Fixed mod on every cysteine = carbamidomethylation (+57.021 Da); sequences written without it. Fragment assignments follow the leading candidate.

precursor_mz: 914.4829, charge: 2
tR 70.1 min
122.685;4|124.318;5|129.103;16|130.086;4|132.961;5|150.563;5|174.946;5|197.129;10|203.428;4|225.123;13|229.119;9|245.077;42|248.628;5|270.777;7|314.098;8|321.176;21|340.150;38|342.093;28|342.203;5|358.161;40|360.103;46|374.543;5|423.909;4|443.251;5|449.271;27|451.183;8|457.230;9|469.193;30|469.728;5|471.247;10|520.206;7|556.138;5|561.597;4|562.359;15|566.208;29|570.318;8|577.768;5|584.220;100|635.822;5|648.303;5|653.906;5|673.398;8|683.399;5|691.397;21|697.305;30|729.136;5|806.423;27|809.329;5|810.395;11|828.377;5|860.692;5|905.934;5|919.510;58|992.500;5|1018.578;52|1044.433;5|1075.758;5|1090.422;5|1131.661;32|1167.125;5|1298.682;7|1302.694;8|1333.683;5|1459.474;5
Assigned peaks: y1-H2O at 129.103; y1-NH3 at 130.086; a2 at 197.129; b2 at 225.123; LD internal at 229.119; DE internal at 245.077; y3 at 321.176; b3 at 340.150; DED-H2O internal at 342.093; DLL internal at 342.203; LDE internal at 358.161; DED internal at 360.103; y4 at 449.271; b4-H2O at 451.183; VLDE internal at 457.230; b4 at 469.193; EDLL internal at 471.247; y5 at 562.359; b5-H2O at 566.208; b5 at 584.220; y6 at 691.397; b6 at 697.305; y7 at 806.423; b7 at 810.395; y8 at 919.510; y9 at 1018.578; y10 at 1131.661
Leading candidate: [-17.0265]-QLDEDLLVLDELKSSK [0.99]
Modifications: cyclisation to pyroglutamate on the N-terminus
Molecular formula: C80H134N18O30
Calculated monoisotopic mass: 1826.9513 Da
Matched intensity: 79%
Source protein: Zinc finger MYM-type protein 2 (ZMYM2, Q9UBW7)
Position in protein: 1087-1102
Observed mass: 1826.951 Da
Residues whose order the peaks leave open: Q1-L2, S14-K16

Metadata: The origin of the sample is Homo sapiens. Experimental condition: clinical group: histologically normal; time: fetal; material: ovary; extract: basic reversed-phase peptide fractionation; method: basic reversed-phase fractionation, LTQ Orbitrap Elite; fraction: 06. The peptides result from digestion with trypsin. Frag. method: HCD.